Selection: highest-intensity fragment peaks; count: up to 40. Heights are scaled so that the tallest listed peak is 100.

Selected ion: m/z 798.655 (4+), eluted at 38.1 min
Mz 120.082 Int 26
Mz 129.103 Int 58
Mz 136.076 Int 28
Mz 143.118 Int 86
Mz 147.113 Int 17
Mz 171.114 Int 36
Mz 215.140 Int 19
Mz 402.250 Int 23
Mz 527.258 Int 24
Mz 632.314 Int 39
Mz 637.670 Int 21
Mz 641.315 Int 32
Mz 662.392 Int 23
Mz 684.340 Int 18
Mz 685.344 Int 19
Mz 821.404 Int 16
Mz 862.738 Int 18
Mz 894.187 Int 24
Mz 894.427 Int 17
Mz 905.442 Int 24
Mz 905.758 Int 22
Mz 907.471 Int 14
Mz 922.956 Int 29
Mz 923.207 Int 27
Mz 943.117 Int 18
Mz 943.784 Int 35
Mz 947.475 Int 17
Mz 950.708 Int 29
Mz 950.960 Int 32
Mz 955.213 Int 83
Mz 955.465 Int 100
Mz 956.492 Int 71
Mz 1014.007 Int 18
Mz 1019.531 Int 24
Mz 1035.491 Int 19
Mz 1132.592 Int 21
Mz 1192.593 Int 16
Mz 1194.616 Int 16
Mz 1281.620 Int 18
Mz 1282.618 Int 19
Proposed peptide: ELAKHVMEDLDPDFYQKINAGDFIVAGR, probability 0.90
Modifications: none; Theoretical neutral mass: 3190.5757 Da; Explained intensity: 29%; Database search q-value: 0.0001; Source protein: 3-isopropylmalate dehydratase small subunit (leuD, A0A1M6IT39); Precursor neutral mass: 3190.591 Da; Order not fixed by the main ion series: E1-D9, L10-D11, D13-I18, N19-D22, F23-I24, V25-R28
Peak labels: 632.314 = b11-18^2 | 641.315 = b11^2 | 136.076 = imm. Y | 120.082 = imm. F | 1019.531 = y10 | 527.258 = b9^2 | 662.392 = y6 | 402.250 = y4 | 637.670 = y17^3 | 1035.491 = b9-18 | 1282.618 = b11 M+1 | 215.140 = a2 | 1281.620 = b11 | 947.475 = y17-17^2 | 907.471 = y16^2

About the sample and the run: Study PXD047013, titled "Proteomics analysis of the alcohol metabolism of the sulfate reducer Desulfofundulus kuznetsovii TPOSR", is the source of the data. organism=Desulfofundulus sp. TPOSR. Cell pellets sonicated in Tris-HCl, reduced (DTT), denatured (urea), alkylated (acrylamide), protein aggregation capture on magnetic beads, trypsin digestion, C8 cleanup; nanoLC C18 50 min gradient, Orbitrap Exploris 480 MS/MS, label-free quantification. The sample: strain: TPOSR (DSM 110707); genome: GCF_011393055.1; material: cells; treatment: lactate (20 mM) as electron donor; time: mid-exponential phase. For digestion, trypsin was used. Precursors were fragmented using HCD; instrument: Orbitrap Exploris 480.